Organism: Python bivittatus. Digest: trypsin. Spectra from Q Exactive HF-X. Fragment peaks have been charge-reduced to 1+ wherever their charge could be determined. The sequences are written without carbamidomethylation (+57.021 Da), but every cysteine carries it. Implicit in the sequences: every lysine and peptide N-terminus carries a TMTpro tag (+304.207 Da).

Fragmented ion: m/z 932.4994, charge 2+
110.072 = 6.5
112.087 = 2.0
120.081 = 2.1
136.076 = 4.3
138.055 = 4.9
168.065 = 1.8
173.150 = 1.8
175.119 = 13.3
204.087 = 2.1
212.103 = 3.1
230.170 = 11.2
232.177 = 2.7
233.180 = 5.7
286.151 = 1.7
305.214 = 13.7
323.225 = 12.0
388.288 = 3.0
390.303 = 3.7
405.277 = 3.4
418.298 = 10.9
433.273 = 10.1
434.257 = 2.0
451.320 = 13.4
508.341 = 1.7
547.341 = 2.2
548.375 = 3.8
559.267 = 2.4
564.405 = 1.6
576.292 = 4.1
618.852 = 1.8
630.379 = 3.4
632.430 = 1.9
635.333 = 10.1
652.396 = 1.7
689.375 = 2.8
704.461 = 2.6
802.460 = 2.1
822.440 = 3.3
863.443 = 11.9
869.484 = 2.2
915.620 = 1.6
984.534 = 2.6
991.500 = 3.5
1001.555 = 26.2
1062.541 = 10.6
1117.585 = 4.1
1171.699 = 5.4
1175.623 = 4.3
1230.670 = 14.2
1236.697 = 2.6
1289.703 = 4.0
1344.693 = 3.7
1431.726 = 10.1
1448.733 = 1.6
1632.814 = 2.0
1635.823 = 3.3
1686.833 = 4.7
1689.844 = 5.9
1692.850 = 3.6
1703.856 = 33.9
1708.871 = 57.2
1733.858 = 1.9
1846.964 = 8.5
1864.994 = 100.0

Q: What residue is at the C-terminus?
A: R (arginine).

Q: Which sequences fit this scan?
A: QSDLDQALICLQR [secure, 99%]

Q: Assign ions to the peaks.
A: R-NH3 immonium 112.087; y1 175.119; y2-NH3 286.151; cleaved tag 305.214; a1 405.277; b1 433.273; y4-NH3 559.267; y4 576.292; b3 635.333; y5 689.375; y6 802.460; b5 863.443; y8-NH3 984.534; b6 991.500; y8 1001.555; b7 1062.541; b8 1175.623; y11 1344.693; y12 1431.726; b10 1448.733

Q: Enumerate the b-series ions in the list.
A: b1, b3, b5, b6, b7, b8 and b10.